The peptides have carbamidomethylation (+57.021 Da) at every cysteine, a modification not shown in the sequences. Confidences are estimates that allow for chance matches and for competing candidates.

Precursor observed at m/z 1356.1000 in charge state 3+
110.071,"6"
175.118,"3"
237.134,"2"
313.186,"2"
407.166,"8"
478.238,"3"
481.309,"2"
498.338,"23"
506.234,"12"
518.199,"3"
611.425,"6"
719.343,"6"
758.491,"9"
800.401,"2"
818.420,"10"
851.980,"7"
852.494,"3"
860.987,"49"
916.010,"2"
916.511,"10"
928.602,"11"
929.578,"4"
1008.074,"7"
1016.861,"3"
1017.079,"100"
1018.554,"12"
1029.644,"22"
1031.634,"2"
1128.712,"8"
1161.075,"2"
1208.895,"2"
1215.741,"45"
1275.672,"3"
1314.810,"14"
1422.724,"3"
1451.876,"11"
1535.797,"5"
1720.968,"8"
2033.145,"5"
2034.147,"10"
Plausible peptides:
- PVGNIPRSITVLVEGENTRIAQPGDHVSVTGIFLPILR as its M+1 isotope (confidence 0.75)
Peak labels:
  860.987 y16^2
  1215.741 y11
  498.338 y4
  1029.644 y9
  1314.810 y12
  1018.554 b10-NH3
  506.234 int. PGDHV
  928.602 y8
  1451.876 y13
  916.511 y17-NH3^2
  758.491 y6
  1720.968 y16
  407.166 int. PGDH
  1128.712 y10
  851.980 y16-H2O^2
  611.425 y5
  110.071 immonium H
  175.118 y1
  237.134 int. HV
  916.010 y17-H2O^2
  313.186 int. IAQ
  481.309 y4-NH3

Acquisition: The origin of the sample is Homo sapiens. Spectra were acquired by HCD fragmentation.